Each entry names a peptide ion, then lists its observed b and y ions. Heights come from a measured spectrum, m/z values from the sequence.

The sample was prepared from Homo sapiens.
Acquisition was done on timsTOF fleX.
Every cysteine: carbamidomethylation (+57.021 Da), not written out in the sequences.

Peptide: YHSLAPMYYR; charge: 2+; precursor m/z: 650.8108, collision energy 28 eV
301.130[83] = b2
388.162[91] = b3
501.246[73] = y3
572.283[20] = b5
729.339[56] = y5
800.376[46] = y6
913.460[49] = y7
1000.492[100] = y8

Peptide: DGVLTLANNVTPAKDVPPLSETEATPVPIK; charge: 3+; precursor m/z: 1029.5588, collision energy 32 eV
357.250[61] = y3
385.208[47] = b4
553.371[18] = y5
599.340[30] = b6
725.456[42] = y7
739.909[53] = y14 2+
755.399[32] = b15 2+
804.933[100] = b16 2+
898.463[22] = b9
955.546[39] = y9
958.528[36] = b19 2+
1045.573[50] = y20 2+
1209.150[41] = y23 2+
1217.129[37] = b24 2+
1478.810[32] = y14

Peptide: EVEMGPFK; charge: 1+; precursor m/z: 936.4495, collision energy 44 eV
358.161[91] = b3
448.255[28] = y4
579.296[100] = y5
708.339[46] = y6
807.407[81] = y7